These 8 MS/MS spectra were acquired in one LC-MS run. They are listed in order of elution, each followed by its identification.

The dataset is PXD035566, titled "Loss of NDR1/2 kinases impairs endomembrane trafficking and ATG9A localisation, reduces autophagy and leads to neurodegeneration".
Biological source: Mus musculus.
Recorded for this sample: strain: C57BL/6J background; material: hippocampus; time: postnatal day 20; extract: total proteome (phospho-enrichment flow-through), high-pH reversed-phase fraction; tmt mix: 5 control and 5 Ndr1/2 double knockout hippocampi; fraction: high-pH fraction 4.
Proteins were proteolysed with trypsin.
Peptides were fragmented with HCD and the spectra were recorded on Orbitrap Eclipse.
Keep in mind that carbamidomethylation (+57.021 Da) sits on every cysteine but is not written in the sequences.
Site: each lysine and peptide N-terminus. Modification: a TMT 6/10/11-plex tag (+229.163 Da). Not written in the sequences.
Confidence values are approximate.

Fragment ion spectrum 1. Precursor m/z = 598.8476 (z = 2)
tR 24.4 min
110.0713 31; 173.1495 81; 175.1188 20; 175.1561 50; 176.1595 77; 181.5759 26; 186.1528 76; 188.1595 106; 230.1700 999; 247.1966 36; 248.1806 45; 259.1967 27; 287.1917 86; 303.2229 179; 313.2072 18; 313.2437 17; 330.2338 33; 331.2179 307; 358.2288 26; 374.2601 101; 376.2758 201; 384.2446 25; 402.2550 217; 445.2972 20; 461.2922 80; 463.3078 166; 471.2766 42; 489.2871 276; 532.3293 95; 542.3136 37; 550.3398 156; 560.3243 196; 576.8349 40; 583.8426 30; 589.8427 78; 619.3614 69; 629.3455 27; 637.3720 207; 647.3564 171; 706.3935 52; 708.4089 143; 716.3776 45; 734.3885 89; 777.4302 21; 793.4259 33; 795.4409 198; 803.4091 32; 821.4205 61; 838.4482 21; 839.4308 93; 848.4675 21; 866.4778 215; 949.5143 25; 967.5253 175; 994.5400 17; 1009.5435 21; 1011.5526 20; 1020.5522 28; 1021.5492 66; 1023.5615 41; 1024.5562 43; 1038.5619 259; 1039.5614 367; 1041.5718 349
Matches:
* TASASSSK (prob. 99%)
Bond coverage: 7 of 7; Protein: Hyccin 2 (Hycc2, Q8C729); Position in protein: 448-455; Observed mass: 1195.681 Da
Fragment assignments:
376.2758	y(1)
463.3078	y(2)
550.3398	y(3)
637.3720	y(4)
708.4089	y(5)
795.4409	y(6)
866.4778	y(7)
331.2179	b(1)
402.2550	b(2)
489.2871	b(3)
560.3243	b(4)
647.3564	b(5)
734.3885	b(6)
821.4205	b(7)
445.2972	y(2)-H2O
532.3293	y(3)-H2O
619.3614	y(4)-H2O
777.4302	y(6)-H2O
848.4675	y(7)-H2O
384.2446	b(2)-H2O
471.2766	b(3)-H2O
542.3136	b(4)-H2O
629.3455	b(5)-H2O
716.3776	b(6)-H2O
803.4091	b(7)-H2O
303.2229	a(1)
374.2601	a(2)
461.2922	a(3)
706.3935	a(6)
793.4259	a(7)
589.8427	parent-H2O 2+
230.1700	cleaved tag

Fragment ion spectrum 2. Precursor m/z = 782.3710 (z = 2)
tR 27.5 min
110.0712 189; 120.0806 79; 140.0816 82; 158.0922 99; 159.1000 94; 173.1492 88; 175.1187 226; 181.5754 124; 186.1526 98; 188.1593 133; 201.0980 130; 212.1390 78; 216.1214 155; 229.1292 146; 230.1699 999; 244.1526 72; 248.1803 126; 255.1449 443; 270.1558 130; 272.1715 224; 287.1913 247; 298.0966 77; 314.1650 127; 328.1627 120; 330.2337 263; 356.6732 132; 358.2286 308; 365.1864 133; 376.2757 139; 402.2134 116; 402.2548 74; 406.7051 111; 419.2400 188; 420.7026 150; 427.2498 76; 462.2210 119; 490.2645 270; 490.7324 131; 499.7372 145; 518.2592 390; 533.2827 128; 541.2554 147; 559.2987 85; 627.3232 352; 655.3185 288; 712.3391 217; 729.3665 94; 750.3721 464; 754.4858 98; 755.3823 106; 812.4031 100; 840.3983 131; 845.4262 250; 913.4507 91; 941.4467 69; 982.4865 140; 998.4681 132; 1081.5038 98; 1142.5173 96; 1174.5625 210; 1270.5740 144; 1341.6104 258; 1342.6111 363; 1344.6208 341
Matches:
* GACHGQTGM(ox)FPR (prob. 99%)
Bond coverage: 11 of 11; Protein: Growth factor receptor-bound protein 2 (Grb2, Q60631); Position in protein: 196-207; Observed mass: 1562.727 Da
Fragment assignments:
175.1187	y(1)
272.1715	y(2)
419.2400	y(3)
287.1913	b(1)
358.2286	b(2)
518.2592	b(3)
655.3185	b(4)
712.3391	b(5)
840.3983	b(6)
420.7026	b(6) 2+
941.4467	b(7)
998.4681	b(8)
499.7372	b(8) 2+
158.0922	y(1)-NH3
255.1449	y(2)-NH3
402.2134	y(3)-NH3
559.2987	y(5)-CH4SO
845.4262	y(8)-CH4SO
982.4865	y(9)-CH4SO
1142.5173	y(10)-CH4SO
462.2210	b(7)-H2O 2+
490.7324	b(8)-H2O 2+
1081.5038	b(9)-CH4SO
330.2337	a(2)
490.2645	a(3)
627.3232	a(4)
812.4031	a(6)
913.4507	a(7)
750.3721	parent-CH4SO 2+
110.0712	immonium H
120.0806	immonium F
230.1699	cleaved tag

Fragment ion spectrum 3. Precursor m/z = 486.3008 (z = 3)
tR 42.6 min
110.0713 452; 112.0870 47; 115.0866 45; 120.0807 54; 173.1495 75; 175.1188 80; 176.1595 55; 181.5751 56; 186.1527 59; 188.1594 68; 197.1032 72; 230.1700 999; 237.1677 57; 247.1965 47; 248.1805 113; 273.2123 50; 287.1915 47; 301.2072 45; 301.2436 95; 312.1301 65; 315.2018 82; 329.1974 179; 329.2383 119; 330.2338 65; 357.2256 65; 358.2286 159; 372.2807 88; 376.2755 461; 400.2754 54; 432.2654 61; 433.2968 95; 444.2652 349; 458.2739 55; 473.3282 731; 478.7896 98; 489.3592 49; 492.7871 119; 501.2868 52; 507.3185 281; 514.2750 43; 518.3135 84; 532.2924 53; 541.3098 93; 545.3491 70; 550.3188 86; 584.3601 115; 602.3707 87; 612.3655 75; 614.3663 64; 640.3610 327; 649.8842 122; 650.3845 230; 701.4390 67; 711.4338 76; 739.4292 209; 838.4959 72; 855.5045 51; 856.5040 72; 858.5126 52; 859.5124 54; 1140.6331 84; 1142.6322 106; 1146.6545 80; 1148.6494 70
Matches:
* VDGRVVEPK (prob. 99%)
Bond coverage: 8 of 8; Observed mass: 1455.881 Da
Fragment assignments:
376.2755	y(1)
473.3282	y(2)
237.1677	y(2) 2+
602.3707	y(3)
701.4390	y(4)
507.3185	y(7) 2+
329.2383	b(1)
444.2652	b(2)
501.2868	b(3)
329.1974	b(4) 2+
492.7871	b(7) 2+
541.3098	b(8) 2+
584.3601	y(3)-H2O
640.3610	b(4)-NH3
739.4292	b(5)-NH3
838.4959	b(6)-NH3
301.2436	a(1)
112.0870	immonium R-NH3
230.1700	cleaved tag

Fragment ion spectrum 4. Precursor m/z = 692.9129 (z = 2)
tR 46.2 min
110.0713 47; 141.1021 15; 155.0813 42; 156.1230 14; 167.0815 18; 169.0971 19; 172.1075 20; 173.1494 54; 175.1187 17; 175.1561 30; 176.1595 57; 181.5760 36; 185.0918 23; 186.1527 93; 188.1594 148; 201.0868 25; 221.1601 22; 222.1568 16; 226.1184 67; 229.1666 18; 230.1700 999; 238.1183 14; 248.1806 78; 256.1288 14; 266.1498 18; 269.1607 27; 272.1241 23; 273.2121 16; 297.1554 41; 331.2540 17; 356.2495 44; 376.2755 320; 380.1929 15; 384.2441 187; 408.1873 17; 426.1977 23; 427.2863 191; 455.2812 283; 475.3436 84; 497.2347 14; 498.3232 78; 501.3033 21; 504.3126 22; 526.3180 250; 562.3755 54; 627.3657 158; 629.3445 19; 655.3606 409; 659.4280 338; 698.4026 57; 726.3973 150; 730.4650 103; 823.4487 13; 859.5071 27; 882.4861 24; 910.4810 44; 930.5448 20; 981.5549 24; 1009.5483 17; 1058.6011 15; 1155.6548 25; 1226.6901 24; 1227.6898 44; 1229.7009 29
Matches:
* PGAAEAPSVK (prob. 90%)
Bond coverage: 9 of 9; Observed mass: 1383.811 Da
Fragment assignments:
376.2755	y(1)
475.3436	y(2)
562.3755	y(3)
659.4280	y(4)
730.4650	y(5)
859.5071	y(6)
930.5448	y(7)
1058.6011	y(9)
384.2441	b(2)
455.2812	b(3)
526.3180	b(4)
655.3606	b(5)
726.3973	b(6)
823.4487	b(7)
910.4810	b(8)
1009.5483	b(9)
356.2495	a(2)
427.2863	a(3)
498.3232	a(4)
627.3657	a(5)
698.4026	a(6)
882.4861	a(8)
981.5549	a(9)
141.1021	int(AP-CO)
167.0815	int(PS-H2O)
169.0971	int(AP)
185.0918	int(PS)
201.0868	int(AE)
238.1183	int(APS-H2O)
256.1288	int(APS)
272.1241	int(AAE)
230.1700	cleaved tag

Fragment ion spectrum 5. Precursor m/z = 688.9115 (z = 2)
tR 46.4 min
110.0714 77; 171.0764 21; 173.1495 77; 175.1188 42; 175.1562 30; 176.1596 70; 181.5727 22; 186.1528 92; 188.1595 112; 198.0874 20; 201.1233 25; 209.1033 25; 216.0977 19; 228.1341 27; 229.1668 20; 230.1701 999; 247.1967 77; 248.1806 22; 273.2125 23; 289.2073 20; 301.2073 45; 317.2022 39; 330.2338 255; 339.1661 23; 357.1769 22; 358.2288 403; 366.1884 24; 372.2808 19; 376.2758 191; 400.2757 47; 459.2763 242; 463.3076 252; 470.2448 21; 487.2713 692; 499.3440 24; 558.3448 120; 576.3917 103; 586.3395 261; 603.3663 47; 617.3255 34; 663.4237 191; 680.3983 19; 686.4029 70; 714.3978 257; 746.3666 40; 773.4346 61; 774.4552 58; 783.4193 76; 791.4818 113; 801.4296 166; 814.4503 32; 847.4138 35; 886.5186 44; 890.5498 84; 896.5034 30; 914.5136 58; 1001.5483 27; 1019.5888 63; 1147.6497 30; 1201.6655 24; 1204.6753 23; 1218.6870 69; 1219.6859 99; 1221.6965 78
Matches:
* QEVQSLSK (prob. 99%)
Bond coverage: 7 of 7; Protein: Dihydropyrimidinase-related protein 3 (Dpysl3, Q62188); Position in protein: 150-157; Observed mass: 1375.808 Da
Fragment assignments:
376.2758	y(1)
463.3076	y(2)
576.3917	y(3)
663.4237	y(4)
791.4818	y(5)
890.5498	y(6)
1019.5888	y(7)
358.2288	b(1)
487.2713	b(2)
586.3395	b(3)
714.3978	b(4)
801.4296	b(5)
914.5136	b(6)
1001.5483	b(7)
774.4552	y(5)-NH3
470.2448	b(2)-NH3
783.4193	b(5)-H2O
896.5034	b(6)-H2O
330.2338	a(1)
459.2763	a(2)
558.3448	a(3)
686.4029	a(4)
773.4346	a(5)
886.5186	a(6)
680.3983	parent-NH3 2+
198.0874	int(QS-H2O)
201.1233	int(SL)
216.0977	int(QS)
228.1341	int(VQ)
339.1661	int(EVQ-H2O)
357.1769	int(EVQ)
230.1701	cleaved tag

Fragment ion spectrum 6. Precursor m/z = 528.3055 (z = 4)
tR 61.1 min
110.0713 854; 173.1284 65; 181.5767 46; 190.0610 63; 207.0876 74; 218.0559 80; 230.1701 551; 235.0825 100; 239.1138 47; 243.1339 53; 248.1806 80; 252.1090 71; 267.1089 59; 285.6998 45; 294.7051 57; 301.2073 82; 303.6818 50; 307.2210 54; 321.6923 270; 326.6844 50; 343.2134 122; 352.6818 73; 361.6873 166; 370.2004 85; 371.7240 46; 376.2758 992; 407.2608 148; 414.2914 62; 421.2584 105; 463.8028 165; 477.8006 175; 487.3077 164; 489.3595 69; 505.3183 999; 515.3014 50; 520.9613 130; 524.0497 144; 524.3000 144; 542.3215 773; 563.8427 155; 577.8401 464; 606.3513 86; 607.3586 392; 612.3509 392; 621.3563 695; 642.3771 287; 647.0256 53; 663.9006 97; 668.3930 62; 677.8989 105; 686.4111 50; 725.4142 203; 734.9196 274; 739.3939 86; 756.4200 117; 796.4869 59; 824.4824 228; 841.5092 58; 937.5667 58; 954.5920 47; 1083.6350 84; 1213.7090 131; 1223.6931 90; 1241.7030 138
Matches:
* AIRDGVIEASINHEK (prob. 99%)
Bond coverage: 14 of 14; Protein: 26S proteasome non-ATPase regulatory subunit 3 (Psmd3, P14685); Position in protein: 437-451; Observed mass: 2109.193 Da
Fragment assignments:
376.2758	y(1)
505.3183	y(2)
642.3771	y(3)
321.6923	y(3) 2+
756.4200	y(4)
301.2073	b(1)
414.2914	b(2)
285.6998	b(3) 2+
343.2134	b(4) 2+
371.7240	b(5) 2+
841.5092	b(6)
421.2584	b(6) 2+
954.5920	b(7)
477.8006	b(7) 2+
1083.6350	b(8)
542.3215	b(8) 2+
577.8401	b(9) 2+
1241.7030	b(10)
621.3563	b(10) 2+
677.8989	b(11) 2+
734.9196	b(12) 2+
487.3077	y(2)-H2O
739.3939	y(4)-NH3
370.2004	y(4)-NH3 2+
668.3930	b(4)-NH3
725.4142	b(5)-NH3
824.4824	b(6)-NH3
937.5667	b(7)-NH3
1223.6931	b(10)-H2O
612.3509	b(10)-H2O 2+
1213.7090	a(10)
524.0497	parent-NH3 4+
239.1138	int(HE-CO)
243.1339	int(IE)
252.1090	int(NH)
267.1089	int(HE)
110.0713	immonium H
230.1701	cleaved tag
524.3000	parent-NH3 4+ iso1

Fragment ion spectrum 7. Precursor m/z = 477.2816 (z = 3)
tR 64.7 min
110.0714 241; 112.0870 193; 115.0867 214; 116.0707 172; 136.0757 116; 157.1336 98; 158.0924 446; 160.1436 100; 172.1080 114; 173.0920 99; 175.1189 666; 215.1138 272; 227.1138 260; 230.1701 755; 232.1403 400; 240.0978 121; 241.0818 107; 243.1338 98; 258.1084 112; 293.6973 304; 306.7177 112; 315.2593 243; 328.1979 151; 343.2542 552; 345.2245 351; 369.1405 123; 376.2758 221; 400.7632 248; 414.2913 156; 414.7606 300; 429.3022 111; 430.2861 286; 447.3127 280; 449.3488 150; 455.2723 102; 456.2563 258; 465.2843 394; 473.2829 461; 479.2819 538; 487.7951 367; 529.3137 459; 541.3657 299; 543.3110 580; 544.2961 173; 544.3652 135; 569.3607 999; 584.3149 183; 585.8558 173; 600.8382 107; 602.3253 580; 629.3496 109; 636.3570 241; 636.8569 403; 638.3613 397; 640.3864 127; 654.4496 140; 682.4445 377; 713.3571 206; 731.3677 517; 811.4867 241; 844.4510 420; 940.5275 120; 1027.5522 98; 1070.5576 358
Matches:
* ISRLEEQLGR (prob. 99%)
Bond coverage: 9 of 9; Protein: Coronin-1B (Coro1b, Q9WUM3); Position in protein: 469-478; Observed mass: 1428.823 Da
Fragment assignments:
175.1189	y(1)
232.1403	y(2)
345.2245	y(3)
473.2829	y(4)
602.3253	y(5)
731.3677	y(6)
844.4510	y(7)
544.2961	y(9) 2+
343.2542	b(1)
430.2861	b(2)
293.6973	b(3) 2+
414.7606	b(5) 2+
479.2819	b(6) 2+
543.3110	b(7) 2+
158.0924	y(1)-NH3
215.1138	y(2)-NH3
328.1979	y(3)-NH3
455.2723	y(4)-H2O
456.2563	y(4)-NH3
584.3149	y(5)-H2O
713.3571	y(6)-H2O
1070.5576	y(9)-NH3
569.3607	b(3)-NH3
682.4445	b(4)-NH3
811.4867	b(5)-NH3
940.5275	b(6)-NH3
315.2593	a(1)
240.0978	int(EQ-H2O)
243.1338	int(LE)
258.1084	int(EQ)
112.0870	immonium R-NH3
230.1701	cleaved tag

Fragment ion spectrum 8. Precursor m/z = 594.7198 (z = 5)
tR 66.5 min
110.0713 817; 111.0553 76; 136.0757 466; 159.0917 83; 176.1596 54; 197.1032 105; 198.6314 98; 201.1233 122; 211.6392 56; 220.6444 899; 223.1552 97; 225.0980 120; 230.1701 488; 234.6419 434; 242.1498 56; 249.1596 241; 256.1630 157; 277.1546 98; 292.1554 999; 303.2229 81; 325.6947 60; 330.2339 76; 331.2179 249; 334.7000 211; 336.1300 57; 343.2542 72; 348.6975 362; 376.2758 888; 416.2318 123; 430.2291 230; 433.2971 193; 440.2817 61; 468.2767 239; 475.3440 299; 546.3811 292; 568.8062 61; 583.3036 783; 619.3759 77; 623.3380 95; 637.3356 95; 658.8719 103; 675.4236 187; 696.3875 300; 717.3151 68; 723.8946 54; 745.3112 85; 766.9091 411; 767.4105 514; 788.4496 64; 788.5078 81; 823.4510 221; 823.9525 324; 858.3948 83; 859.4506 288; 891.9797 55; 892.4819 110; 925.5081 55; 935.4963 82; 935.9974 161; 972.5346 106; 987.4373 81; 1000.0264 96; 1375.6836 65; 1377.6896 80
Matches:
* THDLYIQSHISENREEIEAVK (prob. 99%)
Bond coverage: 16 of 20; Protein: Guanine deaminase (Gda, Q9R111); Position in protein: 232-252; Observed mass: 2968.563 Da
Fragment assignments:
376.2758	y(1)
475.3440	y(2)
546.3811	y(3)
675.4236	y(4)
788.5078	y(5)
658.8719	y(9) 2+
766.9091	y(11) 2+
823.4510	y(12) 2+
891.9797	y(13) 2+
935.4963	y(14) 2+
331.2179	b(1)
468.2767	b(2)
234.6419	b(2) 2+
583.3036	b(3)
292.1554	b(3) 2+
696.3875	b(4)
348.6975	b(4) 2+
859.4506	b(5)
430.2291	b(5) 2+
972.5346	b(6)
303.2229	a(1)
440.2817	a(2)
197.1032	int(SH-CO)
201.1233	int(IS)
225.0980	int(SH)
242.1498	int(IQ)
249.1596	int(LY-CO)
277.1546	int(LY)
110.0713	immonium H
136.0757	immonium Y
230.1701	cleaved tag
767.4105	y(11) 2+ iso1
823.9525	y(12) 2+ iso1
892.4819	y(13) 2+ iso1
935.9974	y(14) 2+ iso1